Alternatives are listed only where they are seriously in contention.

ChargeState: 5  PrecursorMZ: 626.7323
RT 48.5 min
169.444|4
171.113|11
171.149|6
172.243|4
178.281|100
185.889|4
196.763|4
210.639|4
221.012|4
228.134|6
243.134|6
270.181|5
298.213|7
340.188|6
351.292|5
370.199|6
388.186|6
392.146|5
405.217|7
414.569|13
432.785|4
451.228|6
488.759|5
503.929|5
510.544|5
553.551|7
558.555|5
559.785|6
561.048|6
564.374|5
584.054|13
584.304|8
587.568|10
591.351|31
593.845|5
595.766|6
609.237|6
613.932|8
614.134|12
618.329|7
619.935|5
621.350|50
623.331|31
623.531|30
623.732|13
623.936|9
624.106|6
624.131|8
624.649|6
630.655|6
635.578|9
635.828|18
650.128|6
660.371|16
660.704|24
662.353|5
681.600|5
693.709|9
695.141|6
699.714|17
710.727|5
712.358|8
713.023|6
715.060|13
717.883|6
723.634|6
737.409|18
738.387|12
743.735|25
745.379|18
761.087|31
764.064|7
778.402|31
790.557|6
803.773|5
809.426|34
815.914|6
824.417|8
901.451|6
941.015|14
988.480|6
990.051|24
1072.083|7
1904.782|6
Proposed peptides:
#1 SHQLLLRAGFIRQNTSGVYSYM[Oxidation]PLAYK, probability 0.60
Precursor neutral mass: 3128.625 Da
Assigned peaks:
y7(2+): 451.228
y5: 591.351
precursor-CH4SO(5+): 613.932
precursor-CH4SO(5+) 13C: 614.134
precursor-NH3(5+): 623.331
precursor-NH3(5+) 13C: 623.531
precursor-NH3(5+) 13C2: 623.732
precursor-NH3(5+) 13C3: 623.936
b18(3+): 660.371
b18(3+) 13C: 660.704
y6: 738.387
b20(3+): 743.735
y7: 901.451
y8: 988.480
b18(2+): 990.051

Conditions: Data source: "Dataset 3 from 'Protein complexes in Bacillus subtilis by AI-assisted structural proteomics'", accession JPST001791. The analysed material came from Bacillus subtilis subsp. subtilis str. 168. Sample details: strain: 168; material: cells, soluble proteome; treatment: in-cell crosslinking with DSSO; extract: crosslinked peptides enriched by cation exchange and size exclusion chromatography. Protease: trypsin. Which instrument? Orbitrap Fusion Lumos.